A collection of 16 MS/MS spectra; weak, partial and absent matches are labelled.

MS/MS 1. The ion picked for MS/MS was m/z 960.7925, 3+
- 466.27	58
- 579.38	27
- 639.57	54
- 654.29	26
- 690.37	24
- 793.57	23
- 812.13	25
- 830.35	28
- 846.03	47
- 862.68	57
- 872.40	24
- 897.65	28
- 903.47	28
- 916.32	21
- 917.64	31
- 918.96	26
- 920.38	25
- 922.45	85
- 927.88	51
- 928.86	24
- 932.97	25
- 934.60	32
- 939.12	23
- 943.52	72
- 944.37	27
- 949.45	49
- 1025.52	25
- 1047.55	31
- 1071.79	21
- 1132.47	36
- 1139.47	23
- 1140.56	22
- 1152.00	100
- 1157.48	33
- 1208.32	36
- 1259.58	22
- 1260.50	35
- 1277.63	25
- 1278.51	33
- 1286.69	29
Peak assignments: y3 at 466.27, y4 at 579.38, y7 at 920.38, y10 at 1277.63, y10^2 at 639.57, y13^2 at 812.13, y14^2 at 862.68, y15^2 at 918.96, b8 at 830.35, b9 at 943.52, b11 at 1157.48, b17^2 at 916.32, b21^2 at 1152.00, b22^2 at 1208.32, y7-17 at 903.47, y10-18 at 1259.58, b15-18^2 at 793.57, b9 isotope at 944.37
Peptide: ATSNQQAELTITDETPMEQNVIYQR
Posterior probability: 0.90
Theoretical neutral mass: 2879.3607 Da | Source protein: Mitochondria-eating protein C-terminal domain-containing protein (A0A8W8KIX6)

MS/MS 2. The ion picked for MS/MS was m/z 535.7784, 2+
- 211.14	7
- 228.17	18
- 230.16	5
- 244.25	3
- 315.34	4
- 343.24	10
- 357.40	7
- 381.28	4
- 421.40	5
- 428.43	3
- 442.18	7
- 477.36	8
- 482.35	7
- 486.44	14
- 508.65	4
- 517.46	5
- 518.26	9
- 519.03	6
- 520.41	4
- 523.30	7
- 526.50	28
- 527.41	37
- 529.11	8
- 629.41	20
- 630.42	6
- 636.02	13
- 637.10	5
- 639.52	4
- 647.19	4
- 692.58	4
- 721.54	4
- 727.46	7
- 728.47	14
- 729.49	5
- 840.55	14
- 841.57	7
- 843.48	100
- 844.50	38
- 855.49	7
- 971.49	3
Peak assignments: y3 at 381.28, y4 at 482.35, y5 at 629.41, y6 at 728.47, y7 at 843.48, y8 at 971.49, y8^2 at 486.44, b2 at 228.17, b3 at 343.24, b4 at 442.18, y8-18^2 at 477.36, b2-17 at 211.14, y5 isotope at 630.42, y6 isotope at 729.49, y7 isotope at 844.50
Peptide: VQDVFTYAK
Posterior probability: 0.99
Theoretical neutral mass: 1069.5444 Da

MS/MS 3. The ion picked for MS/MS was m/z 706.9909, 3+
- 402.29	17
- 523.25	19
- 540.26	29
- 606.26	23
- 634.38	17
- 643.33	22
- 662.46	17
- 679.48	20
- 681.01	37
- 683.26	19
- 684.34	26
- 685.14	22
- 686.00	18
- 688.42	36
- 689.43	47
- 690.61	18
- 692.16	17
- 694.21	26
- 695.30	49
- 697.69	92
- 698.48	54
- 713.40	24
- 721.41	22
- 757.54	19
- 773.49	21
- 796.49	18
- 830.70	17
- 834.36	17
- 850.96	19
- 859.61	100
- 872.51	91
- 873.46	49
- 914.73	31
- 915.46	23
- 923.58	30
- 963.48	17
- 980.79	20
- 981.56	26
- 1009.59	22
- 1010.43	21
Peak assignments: y6 at 606.26, y7 at 721.41, y8 at 834.36, y9 at 963.48, y14^2 at 773.49, y16^2 at 859.61, y17^2 at 923.58, y19^2 at 1009.59, b4 at 402.29, b12^2 at 643.33, b14^2 at 757.54, b12-18^2 at 634.38
Peptide: TGDQGDTWHSAEIDIGTSTK
Posterior probability: 0.99
Theoretical neutral mass: 2117.9502 Da

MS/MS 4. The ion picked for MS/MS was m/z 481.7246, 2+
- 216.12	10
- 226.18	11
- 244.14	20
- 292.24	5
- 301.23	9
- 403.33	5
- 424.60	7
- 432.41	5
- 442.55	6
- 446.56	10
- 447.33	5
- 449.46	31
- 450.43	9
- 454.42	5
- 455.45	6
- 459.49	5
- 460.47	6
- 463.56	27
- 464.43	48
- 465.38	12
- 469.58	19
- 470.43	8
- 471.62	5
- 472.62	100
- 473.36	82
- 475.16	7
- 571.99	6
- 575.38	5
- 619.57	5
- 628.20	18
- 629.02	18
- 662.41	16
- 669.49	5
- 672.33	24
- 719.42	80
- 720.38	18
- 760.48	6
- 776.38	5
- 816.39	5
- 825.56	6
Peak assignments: y4 at 460.47, y5 at 575.38, y6 at 662.41, y7 at 719.42, b2 at 244.14, b3 at 301.23, b8 at 816.39, b2-18 at 226.18, b7-18 at 669.49, a2 at 216.12, precursor-18^2 at 472.62, y7 isotope at 720.38
Peptide: NEGSDLAEK
Posterior probability: 0.99
Theoretical neutral mass: 961.4353 Da

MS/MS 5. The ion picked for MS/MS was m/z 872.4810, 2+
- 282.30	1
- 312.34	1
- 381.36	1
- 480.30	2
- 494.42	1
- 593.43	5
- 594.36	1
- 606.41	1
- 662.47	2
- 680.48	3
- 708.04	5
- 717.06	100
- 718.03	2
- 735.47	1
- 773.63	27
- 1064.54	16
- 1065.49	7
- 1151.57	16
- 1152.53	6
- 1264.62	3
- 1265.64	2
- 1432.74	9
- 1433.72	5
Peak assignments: y6 at 606.41, y7 at 735.47, y10 at 1064.54, y11 at 1151.57, y12 at 1264.62, y14 at 1432.74, y14^2 at 717.06, y15^2 at 773.63, b3 at 312.34, b5 at 480.30, b6 at 593.43, b7 at 680.48, y14-18^2 at 708.04, b7-18 at 662.47, b6 isotope at 594.36, y10 isotope at 1065.49, y11 isotope at 1152.53, y12 isotope at 1265.64, y14 isotope at 1433.72
Peptide: VVLPALSPTMETGTISK
Posterior probability: 0.90
Theoretical neutral mass: 1742.9488 Da

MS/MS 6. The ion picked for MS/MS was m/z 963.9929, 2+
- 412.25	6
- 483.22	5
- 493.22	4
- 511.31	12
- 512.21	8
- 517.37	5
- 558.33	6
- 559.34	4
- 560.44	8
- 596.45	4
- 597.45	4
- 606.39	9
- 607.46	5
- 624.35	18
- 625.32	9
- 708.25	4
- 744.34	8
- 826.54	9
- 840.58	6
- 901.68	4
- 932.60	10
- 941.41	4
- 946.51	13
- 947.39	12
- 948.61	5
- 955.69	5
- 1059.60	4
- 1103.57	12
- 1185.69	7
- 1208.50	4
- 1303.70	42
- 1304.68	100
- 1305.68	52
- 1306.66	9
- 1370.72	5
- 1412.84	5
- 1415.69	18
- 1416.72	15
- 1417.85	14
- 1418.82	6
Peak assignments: y6 at 558.33, y11 at 1059.60, y13 at 1303.70, b3 at 412.25, b4 at 511.31, b5 at 624.35, b4-18 at 493.22, b5-18 at 606.39, a5 at 596.45, b5 isotope at 625.32
Peptide: TM(ox)YVIPFSM(ox)GPIGGPLSK
Posterior probability: 0.90
Theoretical neutral mass: 1925.9631 Da

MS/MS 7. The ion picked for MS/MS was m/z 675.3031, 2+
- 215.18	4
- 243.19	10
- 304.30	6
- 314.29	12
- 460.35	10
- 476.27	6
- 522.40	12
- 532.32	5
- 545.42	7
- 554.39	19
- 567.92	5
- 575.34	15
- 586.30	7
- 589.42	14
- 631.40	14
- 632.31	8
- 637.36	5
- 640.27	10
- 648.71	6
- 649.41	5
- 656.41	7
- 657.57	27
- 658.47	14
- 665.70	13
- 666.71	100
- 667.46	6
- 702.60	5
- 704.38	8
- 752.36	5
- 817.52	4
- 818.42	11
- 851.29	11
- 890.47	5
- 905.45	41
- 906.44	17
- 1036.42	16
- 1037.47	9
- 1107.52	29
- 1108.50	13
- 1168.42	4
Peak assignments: y2 at 304.30, y4 at 460.35, y5 at 575.34, y6 at 704.38, y7 at 818.42, y8 at 905.45, y9 at 1036.42, y10 at 1107.52, y10^2 at 554.39, b2 at 243.19, b3 at 314.29, b5 at 532.32, b8 at 890.47, y10-18^2 at 545.42, a2 at 215.18, precursor-18^2 at 666.71, y8 isotope at 906.44, y9 isotope at 1037.47, y10 isotope at 1108.50
Peptide: LEAMSNEDGVER
Posterior probability: 0.99
Theoretical neutral mass: 1348.5929 Da

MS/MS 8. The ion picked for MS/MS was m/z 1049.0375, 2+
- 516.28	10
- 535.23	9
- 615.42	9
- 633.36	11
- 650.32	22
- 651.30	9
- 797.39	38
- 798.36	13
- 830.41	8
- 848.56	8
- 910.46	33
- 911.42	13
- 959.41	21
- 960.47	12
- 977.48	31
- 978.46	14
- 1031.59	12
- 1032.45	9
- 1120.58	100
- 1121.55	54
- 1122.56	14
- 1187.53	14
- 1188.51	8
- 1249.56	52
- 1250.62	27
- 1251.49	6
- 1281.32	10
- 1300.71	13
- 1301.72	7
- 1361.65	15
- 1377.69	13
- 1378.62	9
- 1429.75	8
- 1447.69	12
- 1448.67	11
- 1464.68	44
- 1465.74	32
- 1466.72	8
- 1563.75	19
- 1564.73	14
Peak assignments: y4 at 535.23, y5 at 650.32, y6 at 797.39, y7 at 910.46, y9 at 1120.58, y10 at 1249.56, y11 at 1377.69, y12 at 1464.68, y13 at 1563.75, b6 at 633.36, b8 at 848.56, b9 at 977.48, b11 at 1187.53, b12 at 1300.71, b5-18 at 516.28, b6-18 at 615.42, b8-18 at 830.41, b9-18 at 959.41, b13-18 at 1429.75, b13 or y12-17 at 1447.69, y5 isotope at 651.30, y6 isotope at 798.36, y7 isotope at 911.42, b9 isotope at 978.46, y9 isotope at 1121.55, b11 isotope at 1188.51, y10 isotope at 1250.62, b12 isotope at 1301.72, y11 isotope at 1378.62, y12 isotope at 1465.74, y13 isotope at 1564.73
Peptide: SFISVVSQEPILFDC(cam)SIR
Posterior probability: 0.99
Theoretical neutral mass: 2096.0612 Da

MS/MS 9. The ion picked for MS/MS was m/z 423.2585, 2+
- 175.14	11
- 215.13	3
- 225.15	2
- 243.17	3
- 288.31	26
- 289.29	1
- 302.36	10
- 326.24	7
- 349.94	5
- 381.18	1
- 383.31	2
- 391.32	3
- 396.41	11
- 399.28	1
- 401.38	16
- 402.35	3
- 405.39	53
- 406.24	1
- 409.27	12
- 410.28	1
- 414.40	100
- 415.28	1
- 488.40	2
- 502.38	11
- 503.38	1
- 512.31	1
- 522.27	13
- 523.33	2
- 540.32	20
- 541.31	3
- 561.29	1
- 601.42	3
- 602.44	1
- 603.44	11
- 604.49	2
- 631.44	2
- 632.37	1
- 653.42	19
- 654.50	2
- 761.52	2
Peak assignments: y1 at 175.14, y2 at 288.31, y3 at 401.38, y4 at 502.38, y5 at 603.44, y5^2 at 302.36, b2 at 243.17, y6-18^2 at 349.94, b3-18 at 326.24, b5-18 at 540.32, b6-18 at 653.42, a2 at 215.13, precursor-18^2 at 414.40, y3 isotope at 402.35, y4 isotope at 503.38, b5-18 isotope at 541.31, y5 isotope at 604.49, b6-18 isotope at 654.50
Peptide: ELTTLLR
Posterior probability: 0.99
Theoretical neutral mass: 844.5018 Da

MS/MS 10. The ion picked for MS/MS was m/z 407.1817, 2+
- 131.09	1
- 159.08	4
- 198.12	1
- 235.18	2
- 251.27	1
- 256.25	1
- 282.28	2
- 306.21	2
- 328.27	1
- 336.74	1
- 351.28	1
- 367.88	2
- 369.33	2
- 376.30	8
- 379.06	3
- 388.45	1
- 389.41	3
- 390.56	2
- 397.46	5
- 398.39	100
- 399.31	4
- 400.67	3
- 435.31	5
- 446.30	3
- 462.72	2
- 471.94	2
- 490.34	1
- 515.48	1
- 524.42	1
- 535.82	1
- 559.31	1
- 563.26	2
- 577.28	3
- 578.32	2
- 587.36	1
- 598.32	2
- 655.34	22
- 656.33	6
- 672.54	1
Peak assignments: y3 at 435.31, y4 at 598.32, y5 at 655.34, b2 at 159.08, precursor-18^2 at 398.39, y5 isotope at 656.33
Peptide: GTGYEMR
Posterior probability: 0.95
Theoretical neutral mass: 812.3487 Da

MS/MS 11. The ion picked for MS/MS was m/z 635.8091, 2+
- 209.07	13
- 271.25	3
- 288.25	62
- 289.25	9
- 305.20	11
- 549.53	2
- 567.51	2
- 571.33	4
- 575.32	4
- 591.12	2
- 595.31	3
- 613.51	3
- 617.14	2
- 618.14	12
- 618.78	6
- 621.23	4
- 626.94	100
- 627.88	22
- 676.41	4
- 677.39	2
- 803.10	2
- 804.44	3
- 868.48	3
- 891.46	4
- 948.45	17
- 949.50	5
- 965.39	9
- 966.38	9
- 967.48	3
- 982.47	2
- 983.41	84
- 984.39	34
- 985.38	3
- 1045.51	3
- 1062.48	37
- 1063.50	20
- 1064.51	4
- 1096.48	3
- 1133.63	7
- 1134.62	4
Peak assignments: y2 at 288.25, y5 at 575.32, y6 at 676.41, y7 at 804.44, y8 at 891.46, y9 at 948.45, y10 at 1062.48, y11 at 1133.63, y11^2 at 567.51, b2 at 209.07, b6 at 595.31, b9 at 868.48, b10 at 983.41, b11 at 1096.48, y2-17 at 271.25, y10-17 at 1045.51, b3-18 at 305.20, b10-18 at 965.39, b10-17 at 966.38, precursor-18^2 at 626.94, y6 isotope at 677.39, y9 isotope at 949.50, b10-17 isotope at 967.48, b10 isotope at 984.39, y10 isotope at 1063.50, y11 isotope at 1134.62
Peptide: HANGSQTTADIR
Posterior probability: 0.99
Theoretical neutral mass: 1269.6062 Da

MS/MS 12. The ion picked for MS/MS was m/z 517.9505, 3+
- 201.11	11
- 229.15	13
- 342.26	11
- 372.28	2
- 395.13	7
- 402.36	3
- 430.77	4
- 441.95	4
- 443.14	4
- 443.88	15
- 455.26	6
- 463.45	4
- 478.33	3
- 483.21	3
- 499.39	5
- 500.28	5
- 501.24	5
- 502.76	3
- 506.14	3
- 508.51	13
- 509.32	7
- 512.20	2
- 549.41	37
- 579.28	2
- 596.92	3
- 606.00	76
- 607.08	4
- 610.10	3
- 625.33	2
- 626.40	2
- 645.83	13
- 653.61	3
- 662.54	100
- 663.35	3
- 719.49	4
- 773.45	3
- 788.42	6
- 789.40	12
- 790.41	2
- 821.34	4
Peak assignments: y8 at 788.42, y9^2 at 463.45, y11^2 at 549.41, y12^2 at 606.00, y13^2 at 662.54, b2 at 229.15, b3 at 342.26, b4 at 455.26, b5-18 at 508.51, a2 at 201.11
Peptide: DLLLATHEEAAGALK
Posterior probability: 0.90
Theoretical neutral mass: 1550.8304 Da

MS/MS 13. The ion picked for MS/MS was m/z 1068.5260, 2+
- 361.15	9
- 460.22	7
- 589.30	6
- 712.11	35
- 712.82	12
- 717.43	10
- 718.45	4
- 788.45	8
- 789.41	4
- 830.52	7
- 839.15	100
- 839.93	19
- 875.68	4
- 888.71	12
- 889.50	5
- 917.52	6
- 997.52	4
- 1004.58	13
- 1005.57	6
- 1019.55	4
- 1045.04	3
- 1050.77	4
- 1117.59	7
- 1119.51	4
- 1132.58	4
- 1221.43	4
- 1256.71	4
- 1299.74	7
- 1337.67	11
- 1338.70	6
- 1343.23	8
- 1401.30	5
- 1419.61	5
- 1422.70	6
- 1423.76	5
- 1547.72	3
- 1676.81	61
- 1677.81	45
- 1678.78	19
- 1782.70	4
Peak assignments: y5 at 589.30, y7 at 717.43, y8 at 788.45, y9 at 917.52, y10 at 1004.58, y11 at 1117.59, y13 at 1337.67, y16 at 1676.81, y16^2 at 839.15, y17^2 at 888.71, b3 at 361.15, b4 at 460.22, b9 at 1019.55, b10 at 1132.58, b13 at 1419.61, b15 at 1547.72, y7 isotope at 718.45, y8 isotope at 789.41, y10 isotope at 1005.57, y13 isotope at 1338.70, y16 isotope at 1677.81
Peptide: SC(cam)LVPNQGYLSEAGASLVDR
Posterior probability: 0.90
Theoretical neutral mass: 2135.0317 Da

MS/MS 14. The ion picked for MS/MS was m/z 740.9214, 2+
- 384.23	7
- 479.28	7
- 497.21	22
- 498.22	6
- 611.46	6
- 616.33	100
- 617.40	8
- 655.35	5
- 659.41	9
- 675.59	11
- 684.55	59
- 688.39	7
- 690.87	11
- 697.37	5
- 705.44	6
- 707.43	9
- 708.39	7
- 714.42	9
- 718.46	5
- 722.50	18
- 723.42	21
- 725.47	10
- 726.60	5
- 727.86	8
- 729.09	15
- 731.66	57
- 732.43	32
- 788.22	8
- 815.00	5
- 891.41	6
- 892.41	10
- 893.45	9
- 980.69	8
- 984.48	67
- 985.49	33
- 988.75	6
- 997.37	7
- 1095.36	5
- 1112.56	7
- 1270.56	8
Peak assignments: y6 at 659.41, y9 at 984.48, y10 at 1112.56, y12 at 1270.56, y13^2 at 684.55, b5 at 497.21, b5-18 at 479.28, precursor-18^2 at 731.66, b5 isotope at 498.22, y9 isotope at 985.49
Peptide: IPGTQPVETLQGIK
Posterior probability: 0.45
Other contenders: LPGTQPVETLQGIK (0.45)
Leucine and isoleucine cannot be told apart here.

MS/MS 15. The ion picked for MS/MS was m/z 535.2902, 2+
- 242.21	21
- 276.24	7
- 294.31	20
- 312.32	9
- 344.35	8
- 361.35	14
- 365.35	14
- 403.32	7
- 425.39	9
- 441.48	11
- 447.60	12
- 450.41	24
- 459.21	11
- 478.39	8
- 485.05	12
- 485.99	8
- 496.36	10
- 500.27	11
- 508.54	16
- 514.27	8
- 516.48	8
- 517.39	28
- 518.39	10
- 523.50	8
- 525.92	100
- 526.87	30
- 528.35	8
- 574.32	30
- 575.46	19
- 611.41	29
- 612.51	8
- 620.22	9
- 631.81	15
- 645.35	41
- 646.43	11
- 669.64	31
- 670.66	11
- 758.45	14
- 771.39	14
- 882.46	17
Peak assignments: y3 at 403.32, y4 at 517.39, y5 at 574.32, y6 at 645.35, y7 at 758.45, y9^2 at 485.05, b3 at 312.32, b4 at 425.39, b5 at 496.36, y4-17 at 500.27, b3-18 at 294.31, b5-18 at 478.39, precursor-18^2 at 525.92, y4 isotope at 518.39, y6 isotope at 646.43
Peptide: TPLLAGNNNR
Posterior probability: 0.99
Theoretical neutral mass: 1068.5676 Da

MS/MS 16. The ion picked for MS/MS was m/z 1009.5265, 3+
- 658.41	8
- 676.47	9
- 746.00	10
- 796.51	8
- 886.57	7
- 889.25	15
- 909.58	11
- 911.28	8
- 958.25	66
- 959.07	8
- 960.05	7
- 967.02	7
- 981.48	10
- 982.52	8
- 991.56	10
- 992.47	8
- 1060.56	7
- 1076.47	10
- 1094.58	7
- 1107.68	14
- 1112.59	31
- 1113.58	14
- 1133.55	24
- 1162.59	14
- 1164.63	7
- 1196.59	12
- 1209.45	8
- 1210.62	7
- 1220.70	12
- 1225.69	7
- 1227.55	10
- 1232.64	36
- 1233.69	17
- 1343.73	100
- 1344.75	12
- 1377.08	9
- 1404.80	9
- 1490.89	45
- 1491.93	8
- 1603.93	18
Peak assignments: y12 at 1232.64, y14 at 1404.80, y19^2 at 909.58, y20^2 at 958.25, y22^2 at 1107.68, y23^2 at 1164.63, b10 at 1112.59, b11 at 1209.45, b24^2 at 1196.59, b9-18 at 981.48, b10-18 at 1094.58, b18-18^2 at 889.25, b9-18 isotope at 982.52, b10 isotope at 1113.58, b11 isotope at 1210.62, y12 isotope at 1233.69
Peptide: VDDLEGALWIPGDGALTAPDVALTFASLAK
Posterior probability: 0.60

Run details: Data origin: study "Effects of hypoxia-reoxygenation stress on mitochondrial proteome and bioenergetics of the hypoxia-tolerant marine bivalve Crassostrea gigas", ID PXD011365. The sample was taken from Magallana gigas. Protein digestion was performed with trypsin. Fragment masses are of low resolution, good to about 0.5 m/z.